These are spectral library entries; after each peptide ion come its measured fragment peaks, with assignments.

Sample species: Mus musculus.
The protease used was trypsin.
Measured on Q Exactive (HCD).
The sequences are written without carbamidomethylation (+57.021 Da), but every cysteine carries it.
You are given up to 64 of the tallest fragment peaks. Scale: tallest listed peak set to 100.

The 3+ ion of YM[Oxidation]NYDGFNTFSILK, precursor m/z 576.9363
120.071 4
120.081 100 immonium F
123.080 7
129.102 8 y1-H2O
130.086 14 y1-NH3
136.076 36 immonium Y
137.096 2
139.075 2
147.102 2
147.112 14 y1
169.085 3
173.129 2 internal SI-CO
183.101 2
188.102 2 internal NT-CO
198.087 3 internal NT-H2O
201.123 3 internal SI
216.098 3 internal NT
219.113 2
221.129 3 internal TF-CO
230.081 25
247.107 2 b2-CH4SO
249.124 3 internal TF
250.119 2
260.196 17 y2
262.086 3 internal M[Oxidation]N
302.318 9
303.214 3
311.105 9 b2
318.146 8
330.180 3
336.160 2
346.138 2
348.195 2
361.150 4 b3-CH4SO
414.180 2
425.148 10 b3
432.185 2
460.311 8 y4
545.263 2
560.215 3 a4
588.213 4 b4
607.378 9 y5
640.202 2
701.776 2
708.430 4 y6
713.266 2
804.469 3 y7-H2O
805.448 7 y7-NH3
806.463 2
822.487 4
823.480 2
Conf.: 99%

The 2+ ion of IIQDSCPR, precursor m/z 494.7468
120.081 5
122.081 1
129.103 1
131.118 3
133.043 6 immonium C(cam)
140.082 3
158.092 6 y1-NH3
175.119 16 y1
178.053 1
181.060 1
199.072 1
199.181 67 a2
208.072 1
210.025 3
212.139 3
216.704 3
226.082 3
227.066 4
227.175 8 b2
242.150 4 internal IQ
244.092 5 internal QD
248.070 1 internal SC
255.145 27 y2-NH3
272.172 26 y2
296.087 1
305.162 1
313.114 8 internal QDS-H2O
331.122 4 internal QDS
344.171 1
345.087 1
372.658 19 y6-H2O++
379.209 15
415.176 4 y3-NH3
432.202 6 y3
434.904 5
445.152 1
451.249 4
473.144 4
474.140 1
477.224 5
491.157 2 internal QDSC
519.235 73 y4
519.305 1
605.264 1
617.234 3 y5-NH3
622.287 4
634.261 48 y5
684.278 1
744.312 11 y6-H2O
745.296 24 y6-NH3
762.320 100 y6
875.403 17 y7
Conf.: 99%

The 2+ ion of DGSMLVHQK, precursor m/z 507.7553
127.050 19
129.103 40 y1-H2O
130.086 18 y1-NH3
133.043 7
136.076 14
143.082 27
145.061 42 a2
147.113 18 y1
155.093 13
172.072 8
173.056 63 b2
175.119 39
191.085 24 internal SM-CO
196.071 15
214.082 20
217.137 17 internal ML-CO
219.080 14 internal SM
232.092 24 a3
237.132 34
238.126 12
239.151 12
240.134 14
242.077 41 b3-H2O
245.130 8 internal ML
249.098 18
257.161 43 y2-H2O
258.091 11
258.144 56 y2-NH3
260.088 74 b3
266.125 63 internal HQ
275.171 42 y2
284.135 14
297.120 14
328.150 8
332.163 7 internal SML
345.224 8
350.219 37 internal LVH
365.194 27 internal VHQ
373.118 15 b4-H2O
377.193 22
391.128 8 b4
394.219 11 y3-H2O
395.203 10 y3-NH3
412.230 100 y3
416.225 16
460.251 8
478.277 14 internal LVHQ
481.259 10 internal MLVH
494.272 8 y4-NH3
499.227 9
501.242 46
511.300 60 y4
516.256 28
589.294 11
607.353 9 y5-NH3
609.317 8
624.383 76 y5
705.315 10
738.396 8 y6-NH3
749.345 9
755.421 32 y6
757.387 8
842.459 12 y7
860.391 7
Conf.: 99%